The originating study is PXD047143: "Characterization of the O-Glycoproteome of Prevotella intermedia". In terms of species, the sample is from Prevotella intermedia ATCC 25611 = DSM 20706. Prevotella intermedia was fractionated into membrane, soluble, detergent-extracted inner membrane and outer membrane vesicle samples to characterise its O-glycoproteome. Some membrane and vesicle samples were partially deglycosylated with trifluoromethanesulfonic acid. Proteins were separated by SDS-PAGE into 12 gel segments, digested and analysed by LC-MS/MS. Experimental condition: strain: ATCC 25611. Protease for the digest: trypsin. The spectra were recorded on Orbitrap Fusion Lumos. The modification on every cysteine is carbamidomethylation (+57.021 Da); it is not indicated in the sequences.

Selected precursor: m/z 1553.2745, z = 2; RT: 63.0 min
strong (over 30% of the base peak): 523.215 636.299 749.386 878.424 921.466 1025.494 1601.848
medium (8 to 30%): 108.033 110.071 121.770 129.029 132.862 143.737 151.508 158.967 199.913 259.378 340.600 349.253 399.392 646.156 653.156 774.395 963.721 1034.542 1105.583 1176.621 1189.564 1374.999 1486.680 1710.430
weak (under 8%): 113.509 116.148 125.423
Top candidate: (+42.01)-DLDHIIEFYGTSAPTNIAAIFENGEVVK
Reliability: 40%
Marked peaks: imm. H (110.07), b4 (523.22), b5 (636.30), b6 (749.39), y7 (774.40), b7 (878.42), y8 (921.47), b8 (1025.49), y9 (1034.54), y10 (1105.58), y11 (1176.62), b13-H2O (1486.68), y15 (1601.85)